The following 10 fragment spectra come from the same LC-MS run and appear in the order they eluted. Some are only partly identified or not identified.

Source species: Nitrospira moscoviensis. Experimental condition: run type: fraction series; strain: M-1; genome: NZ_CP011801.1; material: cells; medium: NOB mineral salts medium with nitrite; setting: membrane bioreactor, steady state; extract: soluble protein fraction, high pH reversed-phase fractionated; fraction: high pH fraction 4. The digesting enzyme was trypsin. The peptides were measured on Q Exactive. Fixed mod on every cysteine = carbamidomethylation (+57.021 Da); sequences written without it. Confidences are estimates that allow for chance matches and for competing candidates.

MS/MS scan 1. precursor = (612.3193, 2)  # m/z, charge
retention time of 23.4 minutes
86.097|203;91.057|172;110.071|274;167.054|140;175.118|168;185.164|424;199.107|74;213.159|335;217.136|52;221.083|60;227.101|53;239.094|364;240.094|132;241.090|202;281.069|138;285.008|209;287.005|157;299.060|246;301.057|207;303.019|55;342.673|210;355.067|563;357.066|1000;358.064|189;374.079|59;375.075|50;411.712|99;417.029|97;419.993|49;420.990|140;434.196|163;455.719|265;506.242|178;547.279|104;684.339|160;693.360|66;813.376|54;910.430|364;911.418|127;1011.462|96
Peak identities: 86.097 imm. L/I, 110.071 imm. H, 175.118 y1, 185.164 a2, 213.159 b2, 342.673 y6++, 434.196 y4, 455.719 y8++, 506.242 y9++, 547.279 y5, 684.339 y6, 813.376 y7, 910.430 y8
Shortlist:
  VITPEHLSGDR - 99%
Taxon: Nitrospira moscoviensis
Residues the ladder does not order: V1-I2, S8-D10

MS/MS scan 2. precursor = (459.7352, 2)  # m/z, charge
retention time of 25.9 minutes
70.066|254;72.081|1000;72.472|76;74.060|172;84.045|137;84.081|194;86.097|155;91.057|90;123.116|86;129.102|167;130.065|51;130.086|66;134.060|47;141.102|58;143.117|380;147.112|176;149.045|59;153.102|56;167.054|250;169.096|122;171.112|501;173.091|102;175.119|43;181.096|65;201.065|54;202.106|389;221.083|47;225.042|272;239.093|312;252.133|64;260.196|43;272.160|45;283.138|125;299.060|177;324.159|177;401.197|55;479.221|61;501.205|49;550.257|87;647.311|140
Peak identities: 70.066 imm. P, 72.081 imm. V, 74.060 imm. T, 84.081 imm. K-NH3, 129.102 y1-H2O, 130.086 y1-NH3, 141.102 int PA-CO, 143.117 a2, 147.112 y1, 153.102 b2-H2O, 169.096 int PA, 171.112 b2, 173.091 int AT, 272.160 b3, 283.138 int PAN, 324.159 y5++, 401.197 y7-H2O++, 479.221 y3, 501.205 int PANW(diox), 550.257 y4, 647.311 y5
Shortlist:
  VATPANW(diox)K - 90%
Taxon: Nitrospira moscoviensis
Residues the ladder does not order: V1-A2, N6-W7

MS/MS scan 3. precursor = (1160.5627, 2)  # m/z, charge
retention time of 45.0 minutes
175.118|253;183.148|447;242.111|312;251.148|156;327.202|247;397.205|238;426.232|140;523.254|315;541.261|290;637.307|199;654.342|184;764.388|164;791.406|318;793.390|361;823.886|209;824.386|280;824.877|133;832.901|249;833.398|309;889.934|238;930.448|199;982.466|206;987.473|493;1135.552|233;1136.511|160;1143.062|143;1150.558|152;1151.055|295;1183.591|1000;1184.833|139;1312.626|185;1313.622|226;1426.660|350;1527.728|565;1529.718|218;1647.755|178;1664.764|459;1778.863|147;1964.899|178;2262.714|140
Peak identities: 175.118 y1, 242.111 b3, 251.148 int IH, 397.205 int PIAD, 426.232 b5, 523.254 y4, 541.261 b6, 637.307 y5, 654.342 b7, 791.406 b8, 793.390 y7, 823.886 y15-H2O++, 824.386 y15-NH3++, 832.901 y15++, 833.398 y15++ isotope, 889.934 b18-NH3++, 930.448 y8, 982.466 y18++, 987.473 y9, 1135.552 b11, 1150.558 precursor-H2O++, 1151.055 precursor-NH3++, 1183.591 y11, 1312.626 y12, 1313.622 b13-H2O, 1426.660 y13, 1527.728 y14, 1647.755 y15-NH3, 1664.764 y15, 1778.863 b18-NH3
Shortlist:
  SGPIADIHTNEPVGHGVNNSFR via the M+2 peak - 99%
Taxon: Nitrospira moscoviensis
Residues the ladder does not order: S1-P3, P12-V13, G16-V17, N19-F21

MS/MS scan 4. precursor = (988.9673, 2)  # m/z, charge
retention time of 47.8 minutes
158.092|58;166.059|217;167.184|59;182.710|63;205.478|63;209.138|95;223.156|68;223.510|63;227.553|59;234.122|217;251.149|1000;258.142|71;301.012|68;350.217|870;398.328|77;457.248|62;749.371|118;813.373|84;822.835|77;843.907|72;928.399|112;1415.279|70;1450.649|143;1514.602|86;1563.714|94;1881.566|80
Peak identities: 223.156 a2, 251.149 b2, 258.142 y2-H2O, 350.217 b3, 813.373 y7, 928.399 y8, 1450.649 y14-CH4SO
Shortlist:
  IHVIGASNEQN(deam)GM(ox)FSVEK - 60%

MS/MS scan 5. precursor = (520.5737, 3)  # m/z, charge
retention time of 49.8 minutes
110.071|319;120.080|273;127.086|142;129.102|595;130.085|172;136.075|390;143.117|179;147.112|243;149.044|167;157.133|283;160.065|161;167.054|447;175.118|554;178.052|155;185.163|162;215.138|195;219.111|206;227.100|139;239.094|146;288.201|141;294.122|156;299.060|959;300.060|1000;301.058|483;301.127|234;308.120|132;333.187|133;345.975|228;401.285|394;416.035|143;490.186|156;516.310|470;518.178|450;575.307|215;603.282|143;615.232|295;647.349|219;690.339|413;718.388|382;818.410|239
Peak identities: 110.071 imm. H, 136.075 imm. Y, 175.118 y1, 288.201 y2, 301.127 b2, 308.120 b5++, 401.285 y3, 490.186 a4, 516.310 y4, 518.178 b4, 615.232 b5, 647.349 y5, 718.388 y6
Shortlist:
  YHGCPPEAMDLIR via the M+1 peak - 99%
Taxon: Nitrospira moscoviensis
Residues the ladder does not order: Y1-H2, G3-C4, P6-E7

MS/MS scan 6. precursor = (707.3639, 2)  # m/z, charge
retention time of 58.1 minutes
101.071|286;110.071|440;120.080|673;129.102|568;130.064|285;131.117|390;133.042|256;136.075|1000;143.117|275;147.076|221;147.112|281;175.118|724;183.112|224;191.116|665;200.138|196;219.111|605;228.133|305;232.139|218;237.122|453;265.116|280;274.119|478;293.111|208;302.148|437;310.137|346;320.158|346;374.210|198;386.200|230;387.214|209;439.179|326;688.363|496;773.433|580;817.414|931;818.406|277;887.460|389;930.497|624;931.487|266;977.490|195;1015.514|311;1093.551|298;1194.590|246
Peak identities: 101.071 imm. Q, 120.080 imm. F, 136.075 imm. Y, 175.118 y1, 191.116 a2, 200.138 int QV-CO, 219.111 b2, 228.133 int QV, 232.139 y2, 237.122 int TY-CO, 265.116 int TY, 302.148 b3-H2O, 320.158 b3, 374.210 y4, 386.200 int SQVA, 688.363 y7, 817.414 y8, 930.497 y9, 1093.551 y10, 1194.590 y11
Shortlist:
  AFTYLESQVAAGR via the M+1 peak - 90%
Taxon: Nitrospira moscoviensis
Residues the ladder does not order: A1-F2, S7-V9

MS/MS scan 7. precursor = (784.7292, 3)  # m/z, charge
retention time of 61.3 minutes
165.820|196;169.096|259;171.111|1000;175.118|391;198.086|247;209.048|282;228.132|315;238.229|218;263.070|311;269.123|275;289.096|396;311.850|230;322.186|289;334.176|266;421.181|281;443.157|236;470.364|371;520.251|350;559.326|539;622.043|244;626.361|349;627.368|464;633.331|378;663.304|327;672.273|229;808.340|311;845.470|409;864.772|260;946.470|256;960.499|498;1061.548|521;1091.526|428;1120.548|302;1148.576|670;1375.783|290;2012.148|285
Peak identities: 171.111 b2, 228.132 b3, 289.096 int AGC, 421.181 int PADH, 520.251 int PADHV, 633.331 int PADHVL, 845.470 y8, 960.499 y9, 1061.548 y10, 1091.526 b11, 1148.576 y11
Shortlist:
  VAGCAPADHVLISTN(deam)GSQAELIK - 90%
Taxon: Nitrospira moscoviensis
Residues the ladder does not order: V1-A2, C4-L11, G16-K23

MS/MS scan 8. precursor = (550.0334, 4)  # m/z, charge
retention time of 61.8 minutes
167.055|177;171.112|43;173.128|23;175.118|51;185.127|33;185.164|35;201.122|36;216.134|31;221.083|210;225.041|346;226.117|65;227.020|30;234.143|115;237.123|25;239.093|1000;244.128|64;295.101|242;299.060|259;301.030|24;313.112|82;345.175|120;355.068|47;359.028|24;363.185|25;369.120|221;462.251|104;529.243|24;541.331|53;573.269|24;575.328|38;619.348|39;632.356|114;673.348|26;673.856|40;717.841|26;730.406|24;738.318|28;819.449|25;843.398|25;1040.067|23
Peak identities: 216.134 a2, 226.117 b2-H2O, 234.143 y2, 244.128 b2, 345.175 b3, 363.185 y3, 462.251 y4, 575.328 y5, 632.356 y6, 673.348 y12++, 673.856 y12++ isotope, 738.318 b6
Shortlist:
  DKTTYEIMRPESIGLVESK via the M+1 peak - 90%
Taxon: Nitrospira moscoviensis
Residues the ladder does not order: D1-K2, T4-E6, M8-I13, S18-K19

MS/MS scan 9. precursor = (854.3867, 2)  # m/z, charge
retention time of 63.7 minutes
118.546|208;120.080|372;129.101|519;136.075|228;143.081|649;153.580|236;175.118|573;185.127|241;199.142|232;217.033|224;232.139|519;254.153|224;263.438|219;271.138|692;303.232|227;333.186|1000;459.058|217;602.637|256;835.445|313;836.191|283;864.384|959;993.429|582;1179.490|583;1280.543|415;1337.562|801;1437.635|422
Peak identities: 143.081 b2, 175.118 y1, 232.139 y2, 271.138 b3, 333.186 y3, 864.384 y7, 993.429 y8, 1179.490 y9, 1280.543 y10, 1337.562 y11
Shortlist:
  AAQVGTWEWETDTGR via the M+1 peak - 99%
Taxon: Nitrospira moscoviensis
Residues the ladder does not order: W9-D12

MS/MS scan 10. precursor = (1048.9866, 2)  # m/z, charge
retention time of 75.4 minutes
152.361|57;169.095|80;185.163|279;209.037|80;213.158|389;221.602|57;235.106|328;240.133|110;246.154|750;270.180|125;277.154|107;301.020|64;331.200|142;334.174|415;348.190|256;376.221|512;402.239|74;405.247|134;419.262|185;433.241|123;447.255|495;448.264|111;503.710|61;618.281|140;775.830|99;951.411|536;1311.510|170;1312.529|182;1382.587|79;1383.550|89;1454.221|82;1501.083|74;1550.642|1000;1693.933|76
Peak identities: 169.095 int PA, 185.163 a2, 213.158 b2, 235.106 int YA, 240.133 int PAA, 246.154 y2, 277.154 int IY, 334.174 int YAV, 348.190 int IYA, 376.221 b3, 419.262 a4, 447.255 b4, 618.281 y6, 775.830 y16++, 951.411 y9, 1311.510 y13, 1550.642 y16
Shortlist:
  VIYAVPAAGGMDGFEAGEDAR via the M+1 peak - 90%
Taxon: Nitrospira moscoviensis
Residues the ladder does not order: V1-I2, P6-A8, G9-D12, G13-E15, A16-D19, A20-R21